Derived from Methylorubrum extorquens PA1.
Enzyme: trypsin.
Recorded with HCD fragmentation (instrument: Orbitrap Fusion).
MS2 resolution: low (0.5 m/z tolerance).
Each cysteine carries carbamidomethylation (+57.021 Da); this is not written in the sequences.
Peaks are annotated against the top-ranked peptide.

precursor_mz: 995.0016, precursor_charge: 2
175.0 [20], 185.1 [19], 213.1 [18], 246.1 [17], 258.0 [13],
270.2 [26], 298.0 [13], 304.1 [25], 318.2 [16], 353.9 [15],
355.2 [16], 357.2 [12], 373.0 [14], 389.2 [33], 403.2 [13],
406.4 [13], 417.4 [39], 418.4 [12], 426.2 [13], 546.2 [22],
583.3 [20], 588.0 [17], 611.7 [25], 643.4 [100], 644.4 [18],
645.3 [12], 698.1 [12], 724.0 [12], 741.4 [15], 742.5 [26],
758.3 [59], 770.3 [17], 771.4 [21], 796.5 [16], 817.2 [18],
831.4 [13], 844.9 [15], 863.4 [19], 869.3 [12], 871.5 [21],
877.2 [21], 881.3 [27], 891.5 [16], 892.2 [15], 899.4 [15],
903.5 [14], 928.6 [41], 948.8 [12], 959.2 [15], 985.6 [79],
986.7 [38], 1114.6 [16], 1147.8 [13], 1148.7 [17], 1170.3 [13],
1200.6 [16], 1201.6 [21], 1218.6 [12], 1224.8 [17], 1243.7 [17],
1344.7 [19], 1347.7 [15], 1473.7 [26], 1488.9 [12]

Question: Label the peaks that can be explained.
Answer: 643.4 (y7), 985.6 (y11), 758.3 (y8), 928.6 (y10), 417.4 (b4), 986.7 (y11 M+1), 389.2 (a4), 1473.7 (y15), 270.2 (b3), 546.2 (y6), 871.5 (y9), 175.0 (y1), 1344.7 (y14), 185.1 (a2), 644.4 (y7 M+1), 213.1 (b2), 246.1 (y2), 1243.7 (y13), 1114.6 (y12), 741.4 (y8-NH3), 418.4 (b4 M+1)

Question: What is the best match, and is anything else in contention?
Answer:
* VIGFVETEEGGIDPASAAAR: 99%